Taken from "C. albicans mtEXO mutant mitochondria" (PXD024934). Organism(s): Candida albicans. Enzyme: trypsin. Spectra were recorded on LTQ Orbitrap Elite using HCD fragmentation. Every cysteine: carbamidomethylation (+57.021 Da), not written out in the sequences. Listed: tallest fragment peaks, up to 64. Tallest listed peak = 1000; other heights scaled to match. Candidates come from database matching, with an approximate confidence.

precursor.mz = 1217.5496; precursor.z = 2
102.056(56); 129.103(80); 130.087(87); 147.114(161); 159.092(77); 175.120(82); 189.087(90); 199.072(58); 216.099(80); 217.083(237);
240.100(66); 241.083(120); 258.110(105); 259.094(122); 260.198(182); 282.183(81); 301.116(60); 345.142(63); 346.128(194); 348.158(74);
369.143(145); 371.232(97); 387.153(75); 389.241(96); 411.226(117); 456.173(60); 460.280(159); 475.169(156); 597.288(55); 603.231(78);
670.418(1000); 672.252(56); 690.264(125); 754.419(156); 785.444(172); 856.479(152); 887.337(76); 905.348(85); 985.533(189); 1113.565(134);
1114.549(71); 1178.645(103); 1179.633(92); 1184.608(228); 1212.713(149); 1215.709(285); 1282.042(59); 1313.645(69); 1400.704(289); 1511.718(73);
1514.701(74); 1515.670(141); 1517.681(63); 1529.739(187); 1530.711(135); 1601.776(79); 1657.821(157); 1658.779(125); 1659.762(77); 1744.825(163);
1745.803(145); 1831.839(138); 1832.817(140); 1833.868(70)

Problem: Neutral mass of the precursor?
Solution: The expression (m/z − 1.00728) × 2 evaluates to 2433.085 Da.

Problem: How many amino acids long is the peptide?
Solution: A total of 23 residues.

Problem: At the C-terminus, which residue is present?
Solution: Lysine, written K.

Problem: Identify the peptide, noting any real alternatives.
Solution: SEEEQSSGAESEAQEADPLAELK [99%]

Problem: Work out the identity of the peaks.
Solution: immonium E 102.056 | y1-H2O 129.103 | y1-NH3 130.087 | y1 147.114 | a2 189.087 | b2-H2O 199.072 | internal QS 216.099 | b2 217.083 | internal EQ-H2O 240.100 | internal EE-H2O 241.083 | internal EQ 258.110 | internal EE 259.094 | y2 260.198 | internal PLA 282.183 | internal EQS 345.142 | b3 346.128 | internal EEQ-H2O 369.143 | y3-H2O 371.232 | internal EEQ 387.153 | y3 389.241 | internal PLAE 411.226 | y4 460.280 | b4 475.169 | b5 603.231 | y6 670.418 | b6-H2O 672.252 | b6 690.264 | y7 785.444 | y8 856.479 | b9-H2O 887.337 | b9 905.348 | y9 985.533 | y10 1113.565 | y11 1184.608 | y12 1313.645 | y13 1400.704 | y14-H2O 1511.718 | y14 1529.739 | y16 1657.821 | y17 1744.825 | y18 1831.839

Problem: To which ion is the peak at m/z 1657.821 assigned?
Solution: At m/z 1657.821: y16, corresponding to the last 16 residues (GAESEAQEADPLAELK), charge 1+.

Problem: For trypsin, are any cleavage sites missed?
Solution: It has none.

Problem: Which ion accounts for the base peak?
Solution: Identity of m/z 670.418: y6 - the last 6 residues (PLAELK), charge 1+.